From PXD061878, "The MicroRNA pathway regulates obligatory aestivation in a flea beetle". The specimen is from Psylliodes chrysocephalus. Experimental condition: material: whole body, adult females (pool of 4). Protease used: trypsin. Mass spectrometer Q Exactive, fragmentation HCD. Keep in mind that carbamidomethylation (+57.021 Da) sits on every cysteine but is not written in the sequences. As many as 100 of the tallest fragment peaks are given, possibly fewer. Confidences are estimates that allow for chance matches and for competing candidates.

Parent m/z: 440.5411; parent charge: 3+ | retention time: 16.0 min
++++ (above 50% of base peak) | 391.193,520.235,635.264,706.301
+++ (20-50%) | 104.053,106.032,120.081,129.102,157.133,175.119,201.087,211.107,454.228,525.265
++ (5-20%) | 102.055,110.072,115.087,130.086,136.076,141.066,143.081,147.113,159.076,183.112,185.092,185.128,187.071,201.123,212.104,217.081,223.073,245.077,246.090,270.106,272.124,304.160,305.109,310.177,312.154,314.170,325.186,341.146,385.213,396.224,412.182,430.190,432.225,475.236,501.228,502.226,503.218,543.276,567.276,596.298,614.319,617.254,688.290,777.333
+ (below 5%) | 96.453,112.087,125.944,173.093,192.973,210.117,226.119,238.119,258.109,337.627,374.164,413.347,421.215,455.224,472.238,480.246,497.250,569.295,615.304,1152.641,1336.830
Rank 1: LAEASAAADESER
Certainty: high
PTMs: none; Molecular formula: C52H86N16O24; Precursor mass error: +1.0 ppm; Bond coverage: 11 of 12; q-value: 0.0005; From protein: Tropomyosin (PSYICH_LOCUS13789, A0A9P0GLQ4); Location: 113-125; Organism: Psylliodes chrysocephalus
Ion assignments:
  102.055 immonium E
  112.087 immonium R-NH3
  115.087 internal AA-CO
  141.066 internal AS-H2O
  143.081 internal AA
  157.133 a(2)
  159.076 internal AS
  173.093 internal AE-CO
  175.119 y(1)
  185.128 b(2)
  187.071 internal AD
  201.087 internal AE
  217.081 internal ES
  245.077 internal DE
  258.109 internal AAD
  272.124 internal AEA
  304.160 y(2)
  314.170 b(3)
  374.164 y(3)-NH3
  385.213 b(4)
  391.193 y(3)
  454.228 b(5)-H2O
  472.238 b(5)
  502.226 y(4)-H2O
  503.218 y(4)-NH3
  520.235 y(4)
  525.265 b(6)-H2O
  543.276 b(6)
  596.298 b(7)-H2O
  614.319 b(7)
  617.254 y(5)-H2O
  635.264 y(5)
  688.290 y(6)-H2O
  706.301 y(6)
  777.333 y(7)